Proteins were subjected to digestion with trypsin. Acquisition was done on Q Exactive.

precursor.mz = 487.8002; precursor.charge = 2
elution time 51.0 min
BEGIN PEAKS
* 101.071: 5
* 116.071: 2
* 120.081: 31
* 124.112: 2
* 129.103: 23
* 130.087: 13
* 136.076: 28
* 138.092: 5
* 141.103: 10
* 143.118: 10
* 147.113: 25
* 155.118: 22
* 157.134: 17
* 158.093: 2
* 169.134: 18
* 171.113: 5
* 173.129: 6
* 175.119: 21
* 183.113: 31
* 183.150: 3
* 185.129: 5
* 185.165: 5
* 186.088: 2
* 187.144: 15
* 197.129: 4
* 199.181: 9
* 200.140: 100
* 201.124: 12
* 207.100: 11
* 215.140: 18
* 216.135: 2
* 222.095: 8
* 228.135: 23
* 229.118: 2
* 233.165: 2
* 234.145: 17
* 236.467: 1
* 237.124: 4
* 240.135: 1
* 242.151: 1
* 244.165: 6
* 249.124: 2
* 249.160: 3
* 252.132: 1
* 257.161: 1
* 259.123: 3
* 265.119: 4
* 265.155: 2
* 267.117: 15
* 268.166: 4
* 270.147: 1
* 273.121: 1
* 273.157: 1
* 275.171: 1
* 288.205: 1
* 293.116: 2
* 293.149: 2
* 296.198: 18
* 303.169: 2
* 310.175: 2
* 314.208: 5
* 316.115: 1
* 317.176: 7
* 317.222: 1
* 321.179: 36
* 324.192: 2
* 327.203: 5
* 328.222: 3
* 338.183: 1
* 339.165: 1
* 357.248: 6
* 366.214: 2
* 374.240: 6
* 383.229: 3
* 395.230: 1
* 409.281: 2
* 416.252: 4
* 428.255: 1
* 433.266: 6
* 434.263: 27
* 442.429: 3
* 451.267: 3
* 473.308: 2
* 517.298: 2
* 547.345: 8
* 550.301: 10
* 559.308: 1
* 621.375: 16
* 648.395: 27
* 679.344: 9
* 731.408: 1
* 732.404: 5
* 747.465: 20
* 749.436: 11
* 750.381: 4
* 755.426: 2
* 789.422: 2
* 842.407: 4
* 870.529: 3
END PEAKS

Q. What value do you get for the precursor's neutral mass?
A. 973.586 Da, which is the difference m/z − 1.00728 multiplied by 2.

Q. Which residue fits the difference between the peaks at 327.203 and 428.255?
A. gap=101.052; residue=threonine (T); residue mass=101.048

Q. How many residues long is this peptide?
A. Residues: 9.

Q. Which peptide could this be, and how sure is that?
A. NLVTILSSK (confidence 99%)

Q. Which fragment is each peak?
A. 200.140 is a2 | 321.179 is y3 | 434.263 is y4 | 648.395 is y6 | 147.113 is y1 | 129.103 is y1-H2O | 228.135 is b2 | 747.465 is y7 | 296.198 is internal LVT-H2O | 234.145 is y2 | 130.087 is y1-NH3 | 547.345 is y5 | 374.240 is y7++ | 314.208 is internal LVT | 327.203 is b3 | 416.252 is y4-H2O | 328.222 is internal TIL | 216.135 is y2-H2O | 303.169 is y3-H2O | 310.175 is b3-NH3 | 428.255 is b4

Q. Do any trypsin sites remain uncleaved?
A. Missed cleavages: none.

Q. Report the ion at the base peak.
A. Identity of m/z 200.140: a2 - the first 2 residues (NL), charge 1+, minus CO.